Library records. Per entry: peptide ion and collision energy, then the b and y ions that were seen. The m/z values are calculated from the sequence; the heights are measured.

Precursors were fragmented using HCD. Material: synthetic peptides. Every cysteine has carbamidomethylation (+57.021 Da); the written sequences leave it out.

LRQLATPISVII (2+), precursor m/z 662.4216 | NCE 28
132.102;4.1 y1
245.186;74.3 y2
342.214;1.4 b6²⁺
344.254;2.7 y3
390.740;10.8 b7²⁺
398.251;1.4 b3
431.286;4.1 y4
447.282;20.3 b8²⁺
490.798;52.7 b9²⁺
511.335;5.4 b4
540.332;29.7 b10²⁺
582.372;14.9 b5
596.874;10.8 b11²⁺
641.423;9.5 y6
683.420;48.7 b6
742.471;2.7 y7
893.557;20.3 b8
980.589;24.3 b9
1079.657;100.0 b10
1192.741;5.4 b11

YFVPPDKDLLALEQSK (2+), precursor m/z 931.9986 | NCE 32
147.113;2.0 y1
234.145;8.0 y2
311.139;40.0 b2
362.203;5.0 y3
410.207;3.0 b3
491.246;4.0 y4
604.330;4.0 y5
630.337;1.0 b11²⁺
675.367;6.0 y6
678.872;10.0 y12²⁺
727.398;100.0 y13²⁺
776.933;3.0 y14²⁺
788.451;3.0 y7
850.467;8.0 y15²⁺
901.535;4.0 y8
1016.562;3.0 y9
1144.657;3.0 y10
1259.667;3.0 b11
1356.737;8.0 y12
1453.790;18.0 y13

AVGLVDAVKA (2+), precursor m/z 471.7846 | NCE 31
171.113;70.0 b2
218.150;49.0 y2
228.134;39.0 b3
301.679;2.0 y6²⁺
317.218;15.0 y3
341.218;13.0 b4
358.221;2.0 y7²⁺
388.255;17.0 y4
436.266;1.0 y9²⁺
440.287;2.0 b5
503.282;28.0 y5
555.314;24.0 b6
602.351;35.0 y6
626.351;1.0 b7
715.435;9.0 y7
772.456;100.0 y8
871.525;3.0 y9

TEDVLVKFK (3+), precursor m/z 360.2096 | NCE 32
147.113;28.0 y1
231.098;16.0 b2
261.176;2.0 y4²⁺
294.181;100.0 y2
317.718;8.0 y5²⁺
346.124;31.0 b3
367.252;1.0 y6²⁺
422.276;58.0 y3
424.766;1.0 y7²⁺
445.193;5.0 b4
521.345;44.0 y4
634.429;42.0 y5
733.497;5.0 y6
848.524;2.0 y7

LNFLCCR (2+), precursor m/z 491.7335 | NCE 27
175.119;6.0 y1
228.134;57.0 b2
304.636;1.0 y4²⁺
335.150;10.0 y2
375.203;16.0 b3
378.170;6.0 y5²⁺
435.191;4.0 y6²⁺
495.180;79.0 y3
608.264;55.0 y4
755.333;100.0 y5
869.376;35.0 y6

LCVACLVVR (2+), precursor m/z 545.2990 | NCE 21
175.119;4.0 y1
274.122;76.0 b2
274.187;13.0 y2
373.190;29.0 b3
373.256;7.0 y3
444.228;12.0 b4
486.340;6.0 y4
488.757;28.0 y8²⁺
604.258;4.0 b5
646.370;24.0 y5
717.408;65.0 y6
816.476;100.0 y7
915.479;3.0 b8
976.507;6.0 y8

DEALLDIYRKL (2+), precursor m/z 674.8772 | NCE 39
245.077;100.0 b2
260.197;5.0 y2
316.114;68.0 b3
404.240;2.0 y6²⁺
416.298;5.0 y3
429.198;6.0 b4
460.782;2.0 y7²⁺
579.361;13.0 y4
692.445;28.0 y5
807.472;38.0 y6
920.556;35.0 y7
1033.641;11.0 y8
1104.678;8.0 y9

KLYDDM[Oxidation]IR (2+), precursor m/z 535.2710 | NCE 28
175.119;3.0 y1
242.186;11.0 b2
288.203;2.0 y2
405.250;4.0 b3
414.681;2.0 y6²⁺
435.238;7.0 y3
520.277;6.0 b4
550.265;12.0 y4
635.304;3.0 b5
665.292;20.0 y5
828.356;100.0 y6
941.440;63.0 y7

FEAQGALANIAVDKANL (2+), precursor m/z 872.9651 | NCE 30
132.102;2.0 y1
246.145;10.0 y2
277.118;100.0 b2
317.182;4.0 y3
348.155;39.0 b3
445.277;27.0 y4
476.214;17.0 b4
533.235;7.0 b5
560.304;45.0 y5
604.273;13.0 b6
659.372;23.0 y6
717.357;8.0 b7
730.409;38.0 y7
734.910;2.0 y15²⁺
788.394;5.0 b8
843.493;12.0 y8
902.437;5.0 b9
957.536;16.0 y9
1015.521;6.0 b10
1028.573;24.0 y10
1086.558;2.0 b11
1141.658;18.0 y11
1185.626;1.0 b12
1212.695;6.0 y12
1269.716;22.0 y13
1397.775;2.0 y14
1468.812;5.0 y15

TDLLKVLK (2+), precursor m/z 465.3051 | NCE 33
147.113;100.0 y1
217.082;75.0 b2
260.197;48.0 y2
330.166;46.0 b3
357.268;27.0 y6²⁺
359.265;36.0 y3
414.781;22.0 y7²⁺
443.250;10.0 b4
487.360;53.0 y4
571.345;5.0 b5
600.444;70.0 y5
670.413;30.0 b6
713.528;83.0 y6
783.497;7.0 b7
828.555;28.0 y7

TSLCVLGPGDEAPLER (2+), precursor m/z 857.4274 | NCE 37
175.119;24.0 y1
189.087;13.0 b2
302.171;9.0 b3
304.162;4.0 y2
417.246;1.0 y3
462.202;13.0 b4
492.243;4.0 y9²⁺
514.298;26.0 y4
520.754;1.0 y10²⁺
561.270;4.0 b5
585.336;37.0 y5
714.378;50.0 y6
829.405;6.0 y7
886.427;8.0 y8
983.479;59.0 y9
1040.501;100.0 y10
1153.585;58.0 y11
1252.653;15.0 y12
1412.684;6.0 y13